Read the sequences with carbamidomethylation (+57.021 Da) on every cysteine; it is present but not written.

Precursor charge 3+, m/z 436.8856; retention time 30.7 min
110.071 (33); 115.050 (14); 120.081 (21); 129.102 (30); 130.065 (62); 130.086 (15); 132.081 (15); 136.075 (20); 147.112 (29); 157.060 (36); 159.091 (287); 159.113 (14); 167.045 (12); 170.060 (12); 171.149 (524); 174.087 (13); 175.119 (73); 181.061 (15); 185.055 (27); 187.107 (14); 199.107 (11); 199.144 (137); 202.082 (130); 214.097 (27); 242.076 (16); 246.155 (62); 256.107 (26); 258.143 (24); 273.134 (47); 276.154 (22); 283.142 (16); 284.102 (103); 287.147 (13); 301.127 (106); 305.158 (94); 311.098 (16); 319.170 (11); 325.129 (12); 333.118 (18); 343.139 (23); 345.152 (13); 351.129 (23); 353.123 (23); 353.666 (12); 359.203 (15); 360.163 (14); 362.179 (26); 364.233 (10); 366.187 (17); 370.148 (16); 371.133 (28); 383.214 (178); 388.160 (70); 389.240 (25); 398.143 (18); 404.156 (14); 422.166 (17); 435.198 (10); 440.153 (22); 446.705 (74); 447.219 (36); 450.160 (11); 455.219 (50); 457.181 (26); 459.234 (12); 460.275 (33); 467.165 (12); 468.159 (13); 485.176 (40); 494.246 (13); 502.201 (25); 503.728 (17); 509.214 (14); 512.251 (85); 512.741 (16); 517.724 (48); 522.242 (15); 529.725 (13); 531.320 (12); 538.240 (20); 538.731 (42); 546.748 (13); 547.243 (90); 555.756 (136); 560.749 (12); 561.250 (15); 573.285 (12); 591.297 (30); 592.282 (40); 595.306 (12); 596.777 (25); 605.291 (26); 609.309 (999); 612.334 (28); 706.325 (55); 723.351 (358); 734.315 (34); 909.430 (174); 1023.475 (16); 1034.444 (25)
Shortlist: {"VVSNWNPEHAR": "99%"}
Formula: C57H85N19O17
Calculated mass: 1307.6371 Da
Bond coverage: 10 of 10
Source protein: 4-galactosyl-N-acetylglucosaminide 3-alpha-L-fucosyltransferase 9 (FUT9, Q9Y231)
Position in protein: 192-202
Labelled peaks: 110.071 = imm H, 159.091 = imm W, 159.113 = internal VS-CO, 171.149 = a(2), 174.087 = internal SN-CO, 175.119 = y(1), 187.107 = internal VS, 199.144 = b(2), 202.082 = internal SN, 246.155 = y(2), 273.134 = internal NW-CO, 301.127 = internal NW, 305.158 = y(5)++, 353.666 = y(6)-NH3++, 362.179 = y(6)++, 366.187 = y(3)-NH3, 370.148 = internal SNW-H2O, 383.214 = y(3), 388.160 = internal SNW, 435.198 = internal PEHA, 446.705 = y(7)-NH3++, 455.219 = y(7)++, 494.246 = y(4)-H2O, 502.201 = internal SNWN, 503.728 = y(8)-NH3++, 512.251 = y(4), 546.748 = y(9)-H2O++, 547.243 = y(9)-NH3++, 555.756 = y(9)++, 591.297 = y(5)-H2O, 592.282 = y(5)-NH3, 596.777 = y(10)-NH3++, 605.291 = y(10)++, 609.309 = y(5), 706.325 = y(6)-NH3, 723.351 = y(6), 909.430 = y(7), 1023.475 = y(8)

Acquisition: The biological material was derived from Homo sapiens. Fragmentation method: HCD.